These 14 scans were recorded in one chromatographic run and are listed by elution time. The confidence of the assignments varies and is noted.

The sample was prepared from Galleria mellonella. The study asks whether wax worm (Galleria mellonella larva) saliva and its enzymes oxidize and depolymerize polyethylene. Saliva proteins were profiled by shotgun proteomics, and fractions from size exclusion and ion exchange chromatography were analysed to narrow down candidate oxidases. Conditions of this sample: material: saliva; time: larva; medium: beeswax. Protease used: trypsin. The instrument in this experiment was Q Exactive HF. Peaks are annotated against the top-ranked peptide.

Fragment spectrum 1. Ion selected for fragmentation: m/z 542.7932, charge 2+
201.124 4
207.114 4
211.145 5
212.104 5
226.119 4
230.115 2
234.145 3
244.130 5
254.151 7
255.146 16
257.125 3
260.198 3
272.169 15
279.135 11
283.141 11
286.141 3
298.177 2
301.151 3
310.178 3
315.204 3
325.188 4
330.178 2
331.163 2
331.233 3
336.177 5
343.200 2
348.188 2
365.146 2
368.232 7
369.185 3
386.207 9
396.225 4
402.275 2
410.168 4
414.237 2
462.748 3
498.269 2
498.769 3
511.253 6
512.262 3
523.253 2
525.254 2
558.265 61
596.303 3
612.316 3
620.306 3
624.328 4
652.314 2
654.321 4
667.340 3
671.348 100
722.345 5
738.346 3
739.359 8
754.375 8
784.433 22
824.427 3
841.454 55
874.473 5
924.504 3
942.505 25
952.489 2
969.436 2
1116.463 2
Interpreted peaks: 212.104 [internal NP], 226.119 [b3-H2O], 230.115 [internal ATG], 244.130 [b3], 255.146 [y2-NH3], 272.169 [y2], 283.141 [b4-H2O], 286.141 [internal LD(cam)], 301.151 [b4], 336.177 [y5^2], 343.200 [internal ATGL], 369.185 [y3-NH3], 396.225 [b5-H2O], 414.237 [b5], 462.748 [y8-H2O^2], 498.269 [y9-H2O^2], 558.265 [y4], 654.321 [y5-NH3], 671.348 [y5], 784.433 [y6], 824.427 [y7-NH3], 841.454 [y7], 942.505 [y8]
Hits:
#1 AATGLLD(cam)NPR [favoured]

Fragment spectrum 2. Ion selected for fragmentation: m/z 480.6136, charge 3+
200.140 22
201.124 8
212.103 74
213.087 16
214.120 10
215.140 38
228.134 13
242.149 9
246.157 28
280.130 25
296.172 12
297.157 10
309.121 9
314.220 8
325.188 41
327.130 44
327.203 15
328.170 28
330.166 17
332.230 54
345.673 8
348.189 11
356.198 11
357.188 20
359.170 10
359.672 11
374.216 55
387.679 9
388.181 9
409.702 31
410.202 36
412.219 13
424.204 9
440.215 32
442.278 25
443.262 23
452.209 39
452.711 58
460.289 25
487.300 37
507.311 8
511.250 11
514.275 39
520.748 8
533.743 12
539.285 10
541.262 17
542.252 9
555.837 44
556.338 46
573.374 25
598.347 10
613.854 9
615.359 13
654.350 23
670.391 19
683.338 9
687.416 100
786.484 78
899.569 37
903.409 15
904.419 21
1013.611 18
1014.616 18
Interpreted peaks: 215.140 [b2], 314.220 [y2-H2O], 325.188 [internal PNL], 327.130 [internal DPN], 327.203 [internal NLV], 330.166 [b3], 332.230 [y2], 440.215 [internal LDPN], 442.278 [y3-H2O], 443.262 [y3-NH3], 460.289 [y3], 507.311 [y8^2], 541.262 [b5], 555.837 [y9^2], 556.338 [y9^2 isotope], 573.374 [y4], 654.350 [b6], 670.391 [y5-NH3], 687.416 [y5], 786.484 [y6], 899.569 [y7], 1013.611 [y8], 1014.616 [y8 isotope]
Hits:
#1 TLDPNLVNIQK(cam)K [favoured]
#2 TLDPNLVNIQKK(cam) [outside chance]
The fragments leave the site open.

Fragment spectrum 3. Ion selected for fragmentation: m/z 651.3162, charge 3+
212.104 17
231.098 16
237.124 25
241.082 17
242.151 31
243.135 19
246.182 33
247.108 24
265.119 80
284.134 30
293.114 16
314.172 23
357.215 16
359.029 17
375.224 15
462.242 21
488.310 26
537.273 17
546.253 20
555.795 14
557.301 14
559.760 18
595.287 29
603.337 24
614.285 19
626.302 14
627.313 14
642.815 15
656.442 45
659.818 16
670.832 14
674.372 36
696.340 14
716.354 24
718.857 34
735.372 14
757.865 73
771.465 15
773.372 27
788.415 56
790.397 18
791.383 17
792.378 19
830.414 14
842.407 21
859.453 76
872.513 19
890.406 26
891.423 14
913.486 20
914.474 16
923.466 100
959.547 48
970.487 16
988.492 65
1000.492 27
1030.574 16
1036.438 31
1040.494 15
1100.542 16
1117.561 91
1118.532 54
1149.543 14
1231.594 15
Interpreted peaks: 265.119 [a2], 293.114 [b2], 462.242 [y9^2], 595.287 [y11^2], 626.302 [y6], 659.818 [y12^2], 716.354 [y13^2], 773.372 [y14^2], 891.423 [b7], 923.466 [y9]
Hits:
#1 EYLNLEEHPTVGHAADR picked at isotope +1 [probable]
#2 EYLN(deam)LEEHPTVGHAADR [outside chance]
A deamidated peptide is hard to tell from a heavier isotope of the unmodified one.
PTMs: none

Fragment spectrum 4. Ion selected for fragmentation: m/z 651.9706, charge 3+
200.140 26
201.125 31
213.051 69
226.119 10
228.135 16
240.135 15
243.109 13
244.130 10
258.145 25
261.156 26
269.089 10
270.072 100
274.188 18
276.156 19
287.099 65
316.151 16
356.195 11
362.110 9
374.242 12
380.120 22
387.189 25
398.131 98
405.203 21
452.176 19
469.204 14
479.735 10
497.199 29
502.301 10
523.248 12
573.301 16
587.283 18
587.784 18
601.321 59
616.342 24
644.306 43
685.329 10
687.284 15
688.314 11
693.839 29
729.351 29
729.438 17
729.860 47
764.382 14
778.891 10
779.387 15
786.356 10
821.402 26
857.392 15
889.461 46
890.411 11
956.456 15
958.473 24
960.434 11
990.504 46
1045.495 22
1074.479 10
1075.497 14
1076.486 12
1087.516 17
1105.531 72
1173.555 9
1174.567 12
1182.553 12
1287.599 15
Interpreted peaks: 200.140 [internal QV-CO], 213.051 [b2], 228.135 [internal QV], 243.109 [internal NGA], 258.145 [y2-H2O], 270.072 [b3], 276.156 [y2], 356.195 [internal GQVA], 380.120 [b4-H2O], 387.189 [y3-H2O], 398.131 [b4], 405.203 [y3], 469.204 [a5], 479.735 [y8^2], 497.199 [b5], 523.248 [y9^2], 587.283 [y11^2], 587.784 [y11^2 isotope], 601.321 [y5], 644.306 [y12^2], 685.329 [y13-NH3^2], 693.839 [y13^2], 729.351 [y14^2], 729.860 [y14^2 isotope], 764.382 [y6], 778.891 [y15^2], 779.387 [y15^2 isotope], 821.402 [y7], 958.473 [y8], 1045.495 [y9], 1173.555 [y11], 1174.567 [y11 isotope], 1287.599 [y12]
Hits:
#1 DN(-nh3)GQVAVNGASHGYPVEEK [uncertain]
#2 DNGQ(-nh3)VAVNGASHGYPVEEK [outside chance]
The fragments leave the site open.

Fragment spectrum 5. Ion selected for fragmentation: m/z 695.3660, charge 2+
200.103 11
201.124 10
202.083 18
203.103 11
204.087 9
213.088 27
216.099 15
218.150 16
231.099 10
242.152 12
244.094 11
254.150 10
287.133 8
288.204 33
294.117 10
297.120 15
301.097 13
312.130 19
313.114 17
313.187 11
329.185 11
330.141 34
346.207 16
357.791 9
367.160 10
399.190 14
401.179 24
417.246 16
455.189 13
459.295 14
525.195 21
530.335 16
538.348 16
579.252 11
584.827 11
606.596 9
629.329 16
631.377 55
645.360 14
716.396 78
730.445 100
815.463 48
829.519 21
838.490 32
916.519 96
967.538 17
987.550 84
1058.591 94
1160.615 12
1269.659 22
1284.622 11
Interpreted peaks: 200.103 [internal QA], 201.124 [internal TV], 202.083 [b2], 216.099 [internal SQ], 287.133 [internal SQA], 288.204 [y2], 312.130 [b3-H2O], 313.114 [b3-NH3], 330.141 [b3], 401.179 [b4], 417.246 [y3], 455.189 [b5-NH3], 584.827 [y11-H2O^2], 645.360 [y5], 716.396 [y6], 815.463 [y7], 916.519 [y8], 987.550 [y9], 1058.591 [y10]
Hits:
#1 NSQAATVAVEELR picked at isotope +2 [secure]
PTMs: none

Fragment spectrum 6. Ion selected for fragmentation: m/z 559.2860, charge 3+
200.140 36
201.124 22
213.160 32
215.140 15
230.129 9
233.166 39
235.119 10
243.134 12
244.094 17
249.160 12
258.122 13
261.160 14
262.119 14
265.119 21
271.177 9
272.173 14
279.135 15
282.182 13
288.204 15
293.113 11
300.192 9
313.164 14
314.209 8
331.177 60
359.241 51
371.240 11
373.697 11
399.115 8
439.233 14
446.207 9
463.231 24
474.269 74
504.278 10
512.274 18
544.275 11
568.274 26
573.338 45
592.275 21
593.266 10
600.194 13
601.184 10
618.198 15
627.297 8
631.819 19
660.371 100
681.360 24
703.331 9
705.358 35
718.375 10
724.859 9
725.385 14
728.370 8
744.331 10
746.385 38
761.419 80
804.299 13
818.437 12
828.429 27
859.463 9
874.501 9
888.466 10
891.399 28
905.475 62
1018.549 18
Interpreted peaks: 200.140 [a2], 373.697 [y6^2], 512.274 [y4], 631.819 [y10^2], 724.859 [y11^2], 728.370 [y6-H2O], 746.385 [y6], 859.463 [y7]
Hits:
#1 NLWHEHLPHYTTK [favoured]

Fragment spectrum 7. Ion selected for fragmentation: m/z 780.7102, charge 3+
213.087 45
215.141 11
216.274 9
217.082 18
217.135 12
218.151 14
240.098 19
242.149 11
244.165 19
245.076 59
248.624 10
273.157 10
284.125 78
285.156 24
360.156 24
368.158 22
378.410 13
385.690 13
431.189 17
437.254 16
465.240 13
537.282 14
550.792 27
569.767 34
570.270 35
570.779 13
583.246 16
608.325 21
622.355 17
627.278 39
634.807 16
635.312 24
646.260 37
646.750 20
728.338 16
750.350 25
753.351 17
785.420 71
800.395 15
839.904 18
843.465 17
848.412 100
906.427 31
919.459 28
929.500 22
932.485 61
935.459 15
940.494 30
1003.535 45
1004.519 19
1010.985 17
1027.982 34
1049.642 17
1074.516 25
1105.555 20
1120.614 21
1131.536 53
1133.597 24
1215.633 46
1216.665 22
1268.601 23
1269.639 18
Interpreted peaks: 285.156 [b3], 360.156 [internal PFD], 627.278 [b6-NH3], 634.807 [y11^2], 635.312 [y5], 750.350 [y6], 839.904 [y15-NH3^2], 848.412 [y15^2], 1027.982 [y18^2], 1074.516 [y9], 1131.536 [y10], 1268.601 [y11]
Hits:
#1 IGNPFDPTTQHGPQVDEVTMR picked at isotope +1 [probable]
PTMs: none

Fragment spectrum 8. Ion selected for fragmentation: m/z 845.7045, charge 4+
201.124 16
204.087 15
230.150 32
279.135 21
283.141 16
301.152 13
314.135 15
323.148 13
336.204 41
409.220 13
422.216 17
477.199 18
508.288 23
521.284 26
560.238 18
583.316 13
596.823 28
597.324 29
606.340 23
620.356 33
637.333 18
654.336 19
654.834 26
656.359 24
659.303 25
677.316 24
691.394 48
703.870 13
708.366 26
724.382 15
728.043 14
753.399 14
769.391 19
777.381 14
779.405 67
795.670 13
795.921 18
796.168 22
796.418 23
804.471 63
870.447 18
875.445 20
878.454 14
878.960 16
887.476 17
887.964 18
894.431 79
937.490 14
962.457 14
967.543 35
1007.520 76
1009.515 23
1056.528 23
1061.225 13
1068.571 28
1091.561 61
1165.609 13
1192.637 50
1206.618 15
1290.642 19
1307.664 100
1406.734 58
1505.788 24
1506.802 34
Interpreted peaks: 201.124 [internal TV], 230.150 [internal TK], 301.152 [internal N(deam)GK], 314.135 [internal PSE], 323.148 [internal HGQ], 336.204 [b3], 409.220 [y3], 422.216 [internal VHGQ], 477.199 [internal PSEY], 508.288 [y4], 521.284 [b5], 596.823 [y11^2], 597.324 [y11^2 isotope], 620.356 [b6], 637.333 [y5], 654.336 [y12^2], 654.834 [y12^2 isotope], 677.316 [internal PSEYTV], 691.394 [b7], 703.870 [y13^2], 708.366 [y6], 728.043 [y20^3], 753.399 [y14^2], 779.405 [y7], 795.670 [y29^4], 795.921 [y29^4 isotope], 796.168 [y29^4 2nd isotope], 796.418 [y29^4 3rd isotope], 804.471 [b8], 878.454 [b16-H2O^2], 878.960 [b16-NH3^2], 887.476 [b16^2], 894.431 [y8], 967.543 [b9], 1007.520 [y9], 1091.561 [y20^2], 1192.637 [y11], 1290.642 [y12-NH3], 1307.664 [y12], 1406.734 [y13], 1505.788 [y14], 1506.802 [y14 isotope]
Hits:
#1 VVHGQVALYTKPSEYTVVVN(deam)GKLDAAEVYAR picked at isotope +2 [probable]
PTMs: deamidation on N20

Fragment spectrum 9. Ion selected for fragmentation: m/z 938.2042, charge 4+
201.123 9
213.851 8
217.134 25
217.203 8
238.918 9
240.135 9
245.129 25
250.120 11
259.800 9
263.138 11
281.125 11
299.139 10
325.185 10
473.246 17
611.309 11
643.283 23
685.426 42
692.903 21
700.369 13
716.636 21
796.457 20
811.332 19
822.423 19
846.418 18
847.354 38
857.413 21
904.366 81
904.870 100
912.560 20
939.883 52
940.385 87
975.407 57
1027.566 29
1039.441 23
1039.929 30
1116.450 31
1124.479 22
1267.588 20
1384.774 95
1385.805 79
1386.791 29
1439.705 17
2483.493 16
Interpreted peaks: 201.123 [internal TV], 217.134 [internal PF-CO], 245.129 [internal PF], 263.138 [internal YV], 643.283 [b5], 685.426 [y6], 692.903 [y12^2], 700.369 [internal PFIDVQ], 796.457 [y7-NH3], 811.332 [b13^2], 904.366 [b15^2], 904.870 [b15^2 isotope], 912.560 [y8], 939.883 [b16^2], 940.385 [b16^2 isotope], 975.407 [b17^2], 1027.566 [y9], 1039.441 [b18^2], 1124.479 [b20-H2O^2], 1384.774 [y12]
Hits:
#1 HDQYVEFTHSDFDADAAQSTVPFIDVQPVQTLK picked at isotope +1 [probable]
PTMs: none

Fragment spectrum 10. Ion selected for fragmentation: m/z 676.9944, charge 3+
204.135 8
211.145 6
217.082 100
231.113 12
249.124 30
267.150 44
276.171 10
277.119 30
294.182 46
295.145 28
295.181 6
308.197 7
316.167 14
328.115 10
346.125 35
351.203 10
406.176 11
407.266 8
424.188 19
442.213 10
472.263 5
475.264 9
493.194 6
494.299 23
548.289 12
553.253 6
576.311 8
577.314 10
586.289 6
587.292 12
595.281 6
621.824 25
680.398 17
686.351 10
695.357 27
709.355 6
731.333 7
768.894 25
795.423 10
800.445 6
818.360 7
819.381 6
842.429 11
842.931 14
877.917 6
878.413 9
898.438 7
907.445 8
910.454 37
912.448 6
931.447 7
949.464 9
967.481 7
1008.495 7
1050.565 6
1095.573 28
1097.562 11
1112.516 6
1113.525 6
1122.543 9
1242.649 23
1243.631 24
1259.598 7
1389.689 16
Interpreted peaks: 204.135 [y3^2], 217.082 [b2], 249.124 [internal EF-CO], 267.150 [internal FF-CO], 276.171 [y2-H2O], 277.119 [internal EF], 294.182 [y2], 295.145 [internal FF], 328.115 [b3-H2O], 346.125 [b3], 406.176 [internal EFF-H2O], 407.266 [y3], 424.188 [internal EFF], 442.213 [internal FFF], 493.194 [b4], 494.299 [y4], 548.289 [y9^2], 621.824 [y10^2], 680.398 [y6], 686.351 [y11-H2O^2], 695.357 [y11^2], 768.894 [y12^2], 795.423 [y7], 842.429 [y13^2], 842.931 [y13^2 isotope], 898.438 [y14-NH3^2], 910.454 [y8], 1095.573 [y9], 1242.649 [y10]
Hits:
#1 SEEFFFFK(cam)DDSVSLFK [uncertain]
#2 SEEFFFFKD(cam)DSVSLFK [outside chance]
The fragments leave the site open.

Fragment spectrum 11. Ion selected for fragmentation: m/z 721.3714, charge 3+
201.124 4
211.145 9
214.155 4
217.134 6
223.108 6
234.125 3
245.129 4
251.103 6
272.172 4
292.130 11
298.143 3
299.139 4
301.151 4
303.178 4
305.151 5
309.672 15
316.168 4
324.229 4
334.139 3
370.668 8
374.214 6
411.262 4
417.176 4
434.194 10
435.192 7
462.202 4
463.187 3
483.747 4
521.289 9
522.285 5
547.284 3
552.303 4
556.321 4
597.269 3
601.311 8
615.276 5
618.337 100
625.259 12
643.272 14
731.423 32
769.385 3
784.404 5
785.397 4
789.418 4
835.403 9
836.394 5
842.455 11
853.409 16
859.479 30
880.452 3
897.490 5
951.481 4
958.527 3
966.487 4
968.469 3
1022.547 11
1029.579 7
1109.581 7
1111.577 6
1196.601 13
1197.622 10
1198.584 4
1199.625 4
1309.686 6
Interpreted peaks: 201.124 [internal LS], 211.145 [internal PL], 217.134 [internal PF-CO], 223.108 [internal SY-CO], 245.129 [internal PF], 251.103 [internal SY], 292.130 [internal YQ], 299.139 [b3-H2O], 303.178 [y2], 309.672 [y5^2], 316.168 [internal PFA], 324.229 [internal PLL], 374.214 [y3], 411.262 [internal PLLS], 462.202 [b4-H2O], 463.187 [b4-NH3], 521.289 [y4], 601.311 [y5-NH3], 615.276 [a5], 618.337 [y5], 625.259 [b5-H2O], 643.272 [b5], 731.423 [y6], 835.403 [b7-H2O], 836.394 [b7-NH3], 842.455 [y7-NH3], 853.409 [b7], 859.479 [y7], 966.487 [b8], 1022.547 [y8], 1109.581 [y9], 1196.601 [y10], 1309.686 [y11]
Hits:
#1 QTSYYPLLSSYQLPFAQR [secure]
PTMs: none; Specificity: one end was not made by the enzyme

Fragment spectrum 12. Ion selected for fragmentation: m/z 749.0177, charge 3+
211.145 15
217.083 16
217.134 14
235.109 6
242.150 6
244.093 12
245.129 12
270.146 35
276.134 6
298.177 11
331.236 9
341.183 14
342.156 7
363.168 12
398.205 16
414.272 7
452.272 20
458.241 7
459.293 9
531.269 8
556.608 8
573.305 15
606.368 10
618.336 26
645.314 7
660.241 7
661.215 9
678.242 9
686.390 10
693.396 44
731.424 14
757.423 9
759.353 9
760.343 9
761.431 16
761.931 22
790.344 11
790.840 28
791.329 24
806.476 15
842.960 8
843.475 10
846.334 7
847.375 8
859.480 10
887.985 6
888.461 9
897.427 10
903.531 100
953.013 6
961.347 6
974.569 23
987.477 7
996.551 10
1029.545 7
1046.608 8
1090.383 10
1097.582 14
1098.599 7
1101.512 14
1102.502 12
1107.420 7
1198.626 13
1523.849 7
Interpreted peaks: 217.083 [b2], 298.177 [internal PIS], 331.236 [y3], 363.168 [internal QYA], 452.272 [y8^2], 459.293 [y4], 573.305 [internal PISFQ], 606.368 [y5], 661.215 [b6-NH3], 678.242 [b6], 686.390 [internal PISFQL], 693.396 [y6], 806.476 [y7], 903.531 [y8], 961.347 [b8-H2O], 974.569 [y9], 1090.383 [b9-NH3], 1107.420 [b9]
Hits:
#1 DTMNSEWDQYAPISFQLAK picked at isotope +1 [secure]
PTMs: none

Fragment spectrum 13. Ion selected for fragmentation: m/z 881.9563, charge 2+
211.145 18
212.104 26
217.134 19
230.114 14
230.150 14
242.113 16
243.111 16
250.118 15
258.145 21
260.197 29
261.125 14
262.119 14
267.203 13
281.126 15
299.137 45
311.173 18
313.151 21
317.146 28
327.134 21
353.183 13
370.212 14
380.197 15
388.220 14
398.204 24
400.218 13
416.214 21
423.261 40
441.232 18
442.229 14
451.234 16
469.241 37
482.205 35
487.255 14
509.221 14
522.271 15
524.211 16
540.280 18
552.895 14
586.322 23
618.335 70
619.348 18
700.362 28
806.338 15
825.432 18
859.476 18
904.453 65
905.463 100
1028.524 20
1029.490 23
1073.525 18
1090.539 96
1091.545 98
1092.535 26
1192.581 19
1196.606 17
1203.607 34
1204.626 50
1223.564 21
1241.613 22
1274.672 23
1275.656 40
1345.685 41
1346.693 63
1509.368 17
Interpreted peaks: 242.113 [b3-H2O], 258.145 [internal TGV], 260.197 [y2], 299.137 [b4-H2O], 317.146 [b4], 388.220 [a5], 398.204 [b5-H2O], 416.214 [b5], 423.261 [y3], 469.241 [b6-H2O], 482.205 [internal GFNY], 487.255 [b6], 540.280 [b7-H2O], 586.322 [y4], 700.362 [y5], 904.453 [y7], 905.463 [y7 isotope], 1073.525 [y8-NH3], 1090.539 [y8], 1091.545 [y8 isotope], 1203.607 [y9], 1274.672 [y10], 1345.685 [y11], 1346.693 [y11 isotope]
Hits:
#1 ASTGVAALWGFNYYLK picked at isotope +2 [secure]
PTMs: none

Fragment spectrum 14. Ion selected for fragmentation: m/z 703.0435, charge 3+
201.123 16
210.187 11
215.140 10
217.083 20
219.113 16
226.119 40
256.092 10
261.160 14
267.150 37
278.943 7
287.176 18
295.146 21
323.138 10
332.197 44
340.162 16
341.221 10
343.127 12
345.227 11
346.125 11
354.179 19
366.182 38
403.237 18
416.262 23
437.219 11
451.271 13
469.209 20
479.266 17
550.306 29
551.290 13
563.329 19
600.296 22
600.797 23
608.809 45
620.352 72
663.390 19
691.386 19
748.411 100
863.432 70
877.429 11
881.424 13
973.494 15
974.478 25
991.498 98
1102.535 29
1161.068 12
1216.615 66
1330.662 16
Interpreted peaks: 219.113 [internal FA], 226.119 [internal PQ], 261.160 [internal IF], 267.150 [internal FF-CO], 295.146 [internal FF], 332.197 [b3], 340.162 [internal NPQ], 341.221 [internal LLN], 345.227 [y3], 354.179 [internal PQQ], 366.182 [internal FFA], 416.262 [y4], 451.271 [a4], 479.266 [b4], 550.306 [b5], 563.329 [y5], 600.296 [y12-NH3^2], 600.797 [y12-NH3^2 isotope], 608.809 [y12^2], 620.352 [y6], 663.390 [b6], 691.386 [y7], 748.411 [y8], 863.432 [y9], 974.478 [y10-NH3], 991.498 [y10], 1102.535 [y11-NH3], 1216.615 [y12], 1330.662 [y13]
Hits:
#1 AIFFALLNPQQN(deam)GAGFAGIR picked at isotope +1 [favoured]
#2 AIFFALLN(deam)PQQN(deam)GAGFAGIR [outside chance]
A deamidated peptide is hard to tell from a heavier isotope of the unmodified one.